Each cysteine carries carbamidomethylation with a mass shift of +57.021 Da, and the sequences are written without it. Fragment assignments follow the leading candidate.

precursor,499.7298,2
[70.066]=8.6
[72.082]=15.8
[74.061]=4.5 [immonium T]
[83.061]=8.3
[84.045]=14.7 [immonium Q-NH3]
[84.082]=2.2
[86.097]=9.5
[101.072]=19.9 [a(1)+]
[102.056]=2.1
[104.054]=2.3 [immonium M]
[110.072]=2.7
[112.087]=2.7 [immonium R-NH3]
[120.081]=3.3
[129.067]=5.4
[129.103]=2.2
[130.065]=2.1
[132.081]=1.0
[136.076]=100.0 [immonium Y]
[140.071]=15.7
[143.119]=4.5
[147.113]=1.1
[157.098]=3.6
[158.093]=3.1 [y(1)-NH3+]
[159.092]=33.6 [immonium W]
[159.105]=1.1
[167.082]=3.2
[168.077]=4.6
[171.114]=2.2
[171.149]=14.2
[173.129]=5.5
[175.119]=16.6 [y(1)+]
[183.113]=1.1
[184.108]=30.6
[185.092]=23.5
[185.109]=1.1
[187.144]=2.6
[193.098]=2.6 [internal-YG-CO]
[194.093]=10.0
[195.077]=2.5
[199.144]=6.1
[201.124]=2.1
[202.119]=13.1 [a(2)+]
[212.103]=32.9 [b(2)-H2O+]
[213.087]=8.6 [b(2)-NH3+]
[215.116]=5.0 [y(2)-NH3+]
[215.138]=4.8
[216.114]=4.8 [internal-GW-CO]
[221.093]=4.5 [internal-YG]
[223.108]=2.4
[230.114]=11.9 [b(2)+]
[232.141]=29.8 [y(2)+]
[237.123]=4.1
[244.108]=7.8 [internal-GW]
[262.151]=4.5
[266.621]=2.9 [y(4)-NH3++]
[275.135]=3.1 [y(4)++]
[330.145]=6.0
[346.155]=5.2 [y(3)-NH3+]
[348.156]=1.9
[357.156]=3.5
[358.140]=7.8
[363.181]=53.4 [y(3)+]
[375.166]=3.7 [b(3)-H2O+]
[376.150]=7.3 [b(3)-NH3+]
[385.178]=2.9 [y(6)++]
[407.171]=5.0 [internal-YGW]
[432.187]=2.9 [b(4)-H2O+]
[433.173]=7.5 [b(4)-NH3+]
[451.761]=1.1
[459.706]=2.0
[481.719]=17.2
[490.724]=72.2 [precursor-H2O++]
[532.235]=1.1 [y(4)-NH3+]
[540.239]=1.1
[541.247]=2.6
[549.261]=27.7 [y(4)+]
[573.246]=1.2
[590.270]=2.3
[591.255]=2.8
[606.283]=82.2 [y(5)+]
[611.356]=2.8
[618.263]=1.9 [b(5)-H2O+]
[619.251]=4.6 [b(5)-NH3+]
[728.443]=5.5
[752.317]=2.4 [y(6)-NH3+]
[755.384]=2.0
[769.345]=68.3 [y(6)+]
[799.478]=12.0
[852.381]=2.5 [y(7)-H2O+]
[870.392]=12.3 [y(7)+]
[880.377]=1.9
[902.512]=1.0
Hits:
  QTYGWMGR (99%)
Modifications: none
Molecular formula: C44H63N13O12S
Precursor error: +1.1 ppm
Share of listed intensity explained: 70%
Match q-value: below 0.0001
Observed mass: 997.445 Da
Residues the ladder does not order: none

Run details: The sample originates from Photorhabdus laumondii. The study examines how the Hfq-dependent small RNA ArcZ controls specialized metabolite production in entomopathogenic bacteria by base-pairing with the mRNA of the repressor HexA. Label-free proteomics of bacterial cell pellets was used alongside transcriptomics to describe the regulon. Protein cleavage by trypsin. The instrument used was Q Exactive.